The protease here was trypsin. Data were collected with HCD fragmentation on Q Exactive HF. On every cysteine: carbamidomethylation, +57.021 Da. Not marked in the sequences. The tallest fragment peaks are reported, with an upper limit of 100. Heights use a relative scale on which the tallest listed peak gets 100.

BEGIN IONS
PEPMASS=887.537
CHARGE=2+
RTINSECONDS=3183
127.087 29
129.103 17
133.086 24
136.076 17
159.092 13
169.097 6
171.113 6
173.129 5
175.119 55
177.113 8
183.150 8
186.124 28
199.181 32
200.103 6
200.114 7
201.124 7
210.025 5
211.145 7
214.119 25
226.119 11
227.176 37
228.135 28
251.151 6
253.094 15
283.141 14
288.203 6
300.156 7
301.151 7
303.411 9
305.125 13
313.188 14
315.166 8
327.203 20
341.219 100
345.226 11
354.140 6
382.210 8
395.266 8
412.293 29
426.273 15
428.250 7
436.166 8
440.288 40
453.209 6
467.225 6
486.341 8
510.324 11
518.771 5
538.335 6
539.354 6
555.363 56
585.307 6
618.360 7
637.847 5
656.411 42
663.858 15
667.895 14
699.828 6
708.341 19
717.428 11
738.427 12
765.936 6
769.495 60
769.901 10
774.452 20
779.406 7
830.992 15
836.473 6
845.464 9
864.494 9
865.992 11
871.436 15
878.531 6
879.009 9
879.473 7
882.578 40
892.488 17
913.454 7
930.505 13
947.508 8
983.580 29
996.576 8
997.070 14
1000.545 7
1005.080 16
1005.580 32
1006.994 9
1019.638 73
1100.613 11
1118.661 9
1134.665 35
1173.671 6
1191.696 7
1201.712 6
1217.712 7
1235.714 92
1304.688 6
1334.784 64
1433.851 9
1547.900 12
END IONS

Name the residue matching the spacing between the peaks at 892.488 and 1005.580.
Difference 113.092, in line with leucine or isoleucine (L/I) (residue mass 113.084).

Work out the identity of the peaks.
mz,ion
175.119,y1
288.203,y2
345.226,y3
555.363,y5
656.411,y6
769.495,y7
882.578,y8
1019.638,y9
510.324,y9^2
1134.665,y10
1235.714,y11
618.360,y11^2
1334.784,y12
667.895,y12^2
1433.851,y13
717.428,y13^2
1547.900,y14
774.452,y14^2
830.992,y15^2
227.176,b2
341.219,b3
440.288,b4
539.354,b5
892.488,b8
1005.580,b9
1118.661,b10
538.335,y5-NH3
1217.712,y11-H2O
765.936,y14-NH3^2
199.181,a2
412.293,a4
864.494,a8
878.531,precursor-H2O^2
171.113,int(IG)
173.129,int(VT-CO)
183.150,int(PI-CO)
186.124,int(NV-CO)
201.124,int(VT)
211.145,int(PI)
214.119,int(NV)
228.135,int(LN)
251.151,int(HL)
253.094,int(DH)
313.188,int(NVV)
327.203,int(LNV)
354.140,int(TDH)
426.273,int(LNVV)
453.209,int(VTDH)
467.225,int(TDHL)

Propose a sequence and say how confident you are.
ILNVVTDHLLTPIGLR
Certainty: 0.99

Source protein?
Putative Glycogen debranching enzyme (NITINOP_2710, A0A0S4L0X7), residues 537 to 552.

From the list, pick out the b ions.
b2, b3, b4, b5, b8, b9 and b10.

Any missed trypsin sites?
Zero.

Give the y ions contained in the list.
y1, y2, y3, y5, y6, y7, y8, y9, y10, y11, y12, y13, y14 and y15.